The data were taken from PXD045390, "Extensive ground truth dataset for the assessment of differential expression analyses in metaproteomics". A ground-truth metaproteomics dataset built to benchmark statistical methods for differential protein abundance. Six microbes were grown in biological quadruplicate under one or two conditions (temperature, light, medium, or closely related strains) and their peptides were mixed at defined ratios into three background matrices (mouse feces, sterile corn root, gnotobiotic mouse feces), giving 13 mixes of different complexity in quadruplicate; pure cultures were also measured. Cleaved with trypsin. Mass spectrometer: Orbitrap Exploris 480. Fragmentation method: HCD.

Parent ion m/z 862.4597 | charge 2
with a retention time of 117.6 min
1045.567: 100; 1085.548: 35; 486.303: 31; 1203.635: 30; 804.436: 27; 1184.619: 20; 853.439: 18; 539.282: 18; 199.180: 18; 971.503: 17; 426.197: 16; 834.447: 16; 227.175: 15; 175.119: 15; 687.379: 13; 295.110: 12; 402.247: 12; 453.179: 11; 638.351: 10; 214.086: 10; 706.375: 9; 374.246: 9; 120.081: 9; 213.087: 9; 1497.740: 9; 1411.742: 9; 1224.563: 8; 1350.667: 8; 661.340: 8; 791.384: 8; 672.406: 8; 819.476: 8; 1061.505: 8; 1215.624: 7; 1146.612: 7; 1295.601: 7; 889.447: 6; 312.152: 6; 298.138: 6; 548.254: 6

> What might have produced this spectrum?
IIFM(+15.99)GTPEFSVPTLR
Certainty: secure

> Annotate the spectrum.
1045.567 y9, 486.303 y4, 1203.635 y11, 199.180 a2, 227.175 b2, 175.119 y1, 295.110 internal FM(+15.99), 453.179 internal FM(+15.99)GT, 374.246 b3, 120.081 Imm-F, 1497.740 y13, 1350.667 y12, 661.340 b6-H2O, 672.406 y6, 819.476 y7, 1146.612 y10